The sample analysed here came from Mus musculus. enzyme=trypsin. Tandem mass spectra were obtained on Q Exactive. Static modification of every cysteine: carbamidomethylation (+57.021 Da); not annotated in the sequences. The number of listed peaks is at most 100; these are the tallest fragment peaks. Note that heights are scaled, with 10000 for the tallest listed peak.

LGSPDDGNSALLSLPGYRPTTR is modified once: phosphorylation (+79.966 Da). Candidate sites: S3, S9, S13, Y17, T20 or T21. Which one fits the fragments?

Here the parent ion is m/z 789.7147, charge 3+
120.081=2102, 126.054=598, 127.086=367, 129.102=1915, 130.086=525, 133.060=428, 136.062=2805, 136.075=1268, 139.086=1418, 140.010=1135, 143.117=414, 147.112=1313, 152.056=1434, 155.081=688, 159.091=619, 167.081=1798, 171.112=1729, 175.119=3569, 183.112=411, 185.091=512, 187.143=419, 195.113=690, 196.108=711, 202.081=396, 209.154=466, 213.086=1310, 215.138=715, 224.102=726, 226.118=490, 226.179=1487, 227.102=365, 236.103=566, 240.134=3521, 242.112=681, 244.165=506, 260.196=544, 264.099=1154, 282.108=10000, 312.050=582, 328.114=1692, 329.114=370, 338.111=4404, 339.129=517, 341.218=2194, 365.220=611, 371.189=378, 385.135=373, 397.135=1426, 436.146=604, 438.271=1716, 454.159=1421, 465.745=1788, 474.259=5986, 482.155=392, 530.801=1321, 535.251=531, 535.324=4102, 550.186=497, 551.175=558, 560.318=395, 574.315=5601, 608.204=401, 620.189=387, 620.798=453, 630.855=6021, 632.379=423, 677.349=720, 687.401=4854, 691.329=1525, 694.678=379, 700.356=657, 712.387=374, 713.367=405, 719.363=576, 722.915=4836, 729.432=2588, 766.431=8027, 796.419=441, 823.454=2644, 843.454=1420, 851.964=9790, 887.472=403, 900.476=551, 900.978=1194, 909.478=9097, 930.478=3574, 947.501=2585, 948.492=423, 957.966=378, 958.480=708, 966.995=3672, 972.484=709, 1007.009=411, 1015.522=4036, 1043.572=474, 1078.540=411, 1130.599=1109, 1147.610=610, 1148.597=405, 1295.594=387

A fit to y14(2+) at 766.431, y16(2+) at 851.964 and y17(2+) at 909.478 is obtained with S3 and not with S9. What is seen for y14(2+) at 766.431, y16(2+) at 851.964 and y17(2+) at 909.478 fits S3 and does not fit S13. The evidence from y14(2+) at 766.431, y16(2+) at 851.964 and y17(2+) at 909.478 fits S3 and not Y17. The site turns out to be S3: LGS[+79.9663]PDDGNSALLSLPGYRPTTR.

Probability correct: 99%
Identified fragments:
- 127.086: internal PG-CO
- 136.075: Imm-Y
- 143.117: a2
- 155.081: internal PG
- 171.112: b2
- 175.119: y1
- 185.091: internal PD-CO
- 202.081: internal NS
- 213.086: internal PD
- 240.134: b3-H3PO4
- 328.114: internal PDD
- 338.111: b3
- 385.135: internal PDDG
- 465.745: y8-NH3(2+)
- 474.259: y4
- 530.801: y9(2+)
- 550.186: b5
- 574.315: y10(2+)
- 630.855: y11(2+)
- 677.349: y19(3+)
- 687.401: y12(2+)
- 722.915: y13(2+)
- 766.431: y14(2+)
- 823.454: y15(2+)
- 843.454: y16-NH3(2+)
- 851.964: y16(2+)
- 900.476: y17-H2O(2+)
- 900.978: y17-NH3(2+)
- 909.478: y17(2+)
- 930.478: y8-NH3
- 947.501: y8
- 958.480: y18-NH3(2+)
- 966.995: y18(2+)
- 1007.009: y19-NH3(2+)
- 1015.522: y19(2+)
- 1043.572: y9-NH3
- 1078.540: y21-H3PO4(2+)
- 1130.599: y10-NH3
- 1147.610: y10